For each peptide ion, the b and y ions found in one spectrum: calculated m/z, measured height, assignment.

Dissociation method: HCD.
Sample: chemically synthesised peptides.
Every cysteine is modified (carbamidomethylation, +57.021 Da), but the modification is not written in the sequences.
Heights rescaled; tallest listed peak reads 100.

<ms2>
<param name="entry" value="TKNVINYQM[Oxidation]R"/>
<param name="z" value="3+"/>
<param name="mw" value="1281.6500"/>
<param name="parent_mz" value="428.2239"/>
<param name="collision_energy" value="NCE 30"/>
<mz>175.119 230.150 307.142 322.154 344.193 417.229 443.261 450.213 556.345 591.308 613.276 670.388 727.319 833.452 840.403</mz>
<intensity>20 25 13 32 25 2 100 51 15 2 44 13 54 3 3</intensity>
<ann>"y1" "b2" "y4^2" "y2" "b3" "b7^2" "b4" "y3" "b5" "y9^2" "y4" "b6" "y5" "b7" "y6"</ann>
</ms2>

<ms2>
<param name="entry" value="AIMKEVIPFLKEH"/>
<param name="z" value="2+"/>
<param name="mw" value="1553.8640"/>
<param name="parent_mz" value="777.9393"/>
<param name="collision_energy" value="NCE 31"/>
<mz>156.077 185.128 285.119 316.169 413.214 444.264 526.298 556.311 573.307 620.358 672.375 673.367 685.879 700.405 742.421 770.420 785.459 883.504 982.572 1029.580 1111.615 1142.664 1239.710 1270.759 1370.750 1399.802</mz>
<intensity>65 26 20 5 22 5 9 3 26 17 33 17 20 10 6 100 34 28 17 6 27 7 10 4 4 5</intensity>
<ann>"y1" "b2" "y2" "b3" "y3" "b4" "y4" "y9^2" "b5" "y10^2" "b6" "y5" "y11^2" "b12^2" "y12^2" "y6" "b7" "y7" "y8" "b9" "y9" "b10" "y10" "b11" "y11" "b12"</ann>
</ms2>

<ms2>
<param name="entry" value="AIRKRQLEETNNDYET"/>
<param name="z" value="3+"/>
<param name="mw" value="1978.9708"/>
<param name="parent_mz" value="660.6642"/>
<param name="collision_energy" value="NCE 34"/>
<mz>120.066 249.108 341.230 498.309 562.830 613.354 670.376 727.397 784.911 866.442 930.964</mz>
<intensity>16 2 2 5 8 3 14 10 100 9 7</intensity>
<ann>"y1" "y2" "b3" "b8^2" "b9^2" "b10^2" "b11^2" "b12^2" "b13^2" "b14^2" "b15^2"</ann>
</ms2>

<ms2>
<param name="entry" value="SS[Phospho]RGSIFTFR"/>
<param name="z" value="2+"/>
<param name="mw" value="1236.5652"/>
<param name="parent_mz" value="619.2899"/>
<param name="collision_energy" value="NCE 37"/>
<mz>175.119 322.187 423.235 492.275 570.303 683.388 770.420 827.441</mz>
<intensity>16 3 4 3 100 4 5 17</intensity>
<ann>"y1" "y2" "y3" "y8^2" "y4" "y5" "y6" "y7"</ann>
</ms2>

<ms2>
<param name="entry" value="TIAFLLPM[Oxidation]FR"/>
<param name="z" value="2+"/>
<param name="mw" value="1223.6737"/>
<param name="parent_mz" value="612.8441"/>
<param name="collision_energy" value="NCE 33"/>
<mz>175.119 215.139 286.176 322.187 340.183 433.245 469.223 546.329 566.276 679.360 792.444 939.512 1010.549</mz>
<intensity>6 100 60 3 2 16 1 5 100 55 48 35 74</intensity>
<ann>"y1" "b2" "b3" "y2" "y5^2" "b4" "y3" "b5" "y4" "y5" "y6" "y7" "y8"</ann>
</ms2>

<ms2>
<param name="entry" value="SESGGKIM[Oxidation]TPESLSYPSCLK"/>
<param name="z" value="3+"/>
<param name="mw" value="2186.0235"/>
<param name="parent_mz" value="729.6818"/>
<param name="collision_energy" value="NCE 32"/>
<mz>147.113 217.082 260.197 302.660 304.114 330.172 420.228 507.260 567.261 604.312 610.777 640.813 659.336 691.337 767.376 806.371 854.408 907.419 942.466 967.492 985.982 1004.472 1054.524 1183.566 1220.546 1280.619 1381.667</mz>
<intensity>15 58 6 9 7 7 8 8 5 100 4 8 6 17 31 9 63 17 5 15 17 10 22 6 3 18 4</intensity>
<ann>"y1" "b2" "y2" "y5^2" "b3" "b7^2" "y3" "y4" "b11^2" "y5" "b12^2" "y11^2" "b7" "y12^2" "y6" "b8" "y7" "b9" "y17^2" "y8" "y18^2" "b10" "y9" "y10" "b12" "y11" "y12"</ann>
</ms2>

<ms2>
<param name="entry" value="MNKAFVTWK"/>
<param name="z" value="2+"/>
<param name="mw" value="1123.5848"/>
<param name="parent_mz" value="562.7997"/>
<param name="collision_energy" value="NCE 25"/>
<mz>147.113 246.091 333.192 374.186 434.240 440.258 445.223 497.279 533.308 592.291 680.377 691.360 751.414 792.407 879.509 978.487 993.552</mz>
<intensity>23 41 20 14 28 44 23 59 19 8 51 13 100 12 64 10 26</intensity>
<ann>"y1" "b2" "y2" "b3" "y3" "y7^2" "b4" "y8^2" "y4" "b5" "y5" "b6" "y6" "b7" "y7" "b8" "y8"</ann>
</ms2>

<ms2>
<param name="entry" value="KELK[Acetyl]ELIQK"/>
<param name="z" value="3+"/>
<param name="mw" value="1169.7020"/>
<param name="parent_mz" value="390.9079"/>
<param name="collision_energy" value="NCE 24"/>
<mz>147.113 194.631 251.173 258.145 271.171 275.171 335.692 371.229 388.255 400.747 501.340 541.334 630.382 670.377 783.461 896.545</mz>
<intensity>26 3 3 27 7 19 7 23 100 7 33 28 30 46 15 2</intensity>
<ann>"y1" "y3^2" "y4^2" "b2" "b4^2" "y2" "b5^2" "b3" "y3" "y6^2" "y4" "b4" "y5" "b5" "b6" "b7"</ann>
</ms2>